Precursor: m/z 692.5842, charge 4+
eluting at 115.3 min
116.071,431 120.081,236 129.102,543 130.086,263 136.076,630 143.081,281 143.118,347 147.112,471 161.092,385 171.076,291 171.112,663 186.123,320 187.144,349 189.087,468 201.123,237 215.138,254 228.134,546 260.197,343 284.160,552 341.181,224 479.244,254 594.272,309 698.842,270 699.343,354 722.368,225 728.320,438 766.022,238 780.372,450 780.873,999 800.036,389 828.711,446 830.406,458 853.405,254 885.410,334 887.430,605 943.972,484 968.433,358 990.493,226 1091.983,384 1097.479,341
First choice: unassigned
Measured neutral mass: 2766.308 Da

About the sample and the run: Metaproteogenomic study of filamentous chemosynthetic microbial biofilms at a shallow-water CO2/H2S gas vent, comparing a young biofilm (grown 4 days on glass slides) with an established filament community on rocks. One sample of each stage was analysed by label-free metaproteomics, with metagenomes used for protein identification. Sample conditions: organism: microbial mat metagenome (Epsilon- and Gammaproteobacteria); material: filamentous microbial biofilm; setting: shallow-water marine gas vent, about 3 m depth; extract: total protein, Laemmli buffer and urea, in-gel trypsin digest; method: label-free nanoLC-MS/MS, C18, Q Exactive HF, data-dependent acquisition. The digesting enzyme was trypsin.